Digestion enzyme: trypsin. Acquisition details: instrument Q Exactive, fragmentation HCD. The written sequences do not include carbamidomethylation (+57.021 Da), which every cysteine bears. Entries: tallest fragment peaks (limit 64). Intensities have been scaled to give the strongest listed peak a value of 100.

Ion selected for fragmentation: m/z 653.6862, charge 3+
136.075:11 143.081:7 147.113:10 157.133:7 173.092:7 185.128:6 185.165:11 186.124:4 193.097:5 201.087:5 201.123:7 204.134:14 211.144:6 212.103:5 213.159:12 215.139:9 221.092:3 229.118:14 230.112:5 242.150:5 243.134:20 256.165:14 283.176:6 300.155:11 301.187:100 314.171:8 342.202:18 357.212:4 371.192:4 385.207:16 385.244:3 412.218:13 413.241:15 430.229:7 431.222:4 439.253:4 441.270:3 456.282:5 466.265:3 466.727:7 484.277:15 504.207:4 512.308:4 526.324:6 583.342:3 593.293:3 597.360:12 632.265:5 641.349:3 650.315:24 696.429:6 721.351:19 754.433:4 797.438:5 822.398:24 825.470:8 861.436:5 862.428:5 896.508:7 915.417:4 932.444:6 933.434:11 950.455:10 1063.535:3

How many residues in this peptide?
19 residues long.

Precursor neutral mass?
It comes to 1958.037 Da, via (m/z − 1.00728) × 3.

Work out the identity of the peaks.
147.11 y1 +K, 204.13 y2 +G, 301.19 y3 +P, 430.23 y4 +E, 593.29 y5 +Y, 650.32 y6 +G, 721.35 y7 +A, 822.40 y8 +T, 950.46 y9 +Q, 1063.54 y10 +I, 143.08 b2 +AA, 256.17 b3 +L, 385.21 b4 +Q(deam), 484.28 b5 +V, 597.36 b6 +L, 696.43 b7 +V, 825.47 b8 +E, 896.51 b9 +A, 186.12 y2-H2O, 283.18 y3-H2O, 412.22 y4-H2O, 932.44 y9-H2O, 933.43 y9-NH3, 466.73 y9-H2O++, 466.27 b5-H2O, 357.21 a4, 456.28 a5, 157.13 AL-CO internal, 173.09 TA internal, 185.13 AL internal, 185.17 VL-CO internal, 193.10 GY-CO internal, 201.09 EA internal, 201.12 Q(deam)V-CO internal, 212.10 QT-H2O internal, 213.16 VL internal, 215.14 LQ(deam)-CO internal, 221.09 GY internal, 229.12 Q(deam)V internal, 230.11 QT internal, 242.15 IQ internal, 243.13 LQ(deam) internal, 300.16 VEA internal, 314.17 ALQ(deam) internal, 342.20 LQ(deam)V internal, 413.24 ALQ(deam)V internal, 441.27 Q(deam)VLV internal, 136.08 immonium Y

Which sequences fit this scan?
AALQ(deam)VLVEAIQTAGYEPGK (99%)

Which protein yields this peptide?
Enolase (eno, B5Y9E0, Coprothermobacter proteolyticus), residues 221 to 239.

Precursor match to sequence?
Referenced to the computed m/z of 653.6860, the error is +0.4 ppm.

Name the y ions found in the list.
y1, y2, y3, y4, y5, y6, y7, y8, y9 and y10.

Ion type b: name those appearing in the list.
b2, b3, b4, b5, b6, b7, b8 and b9.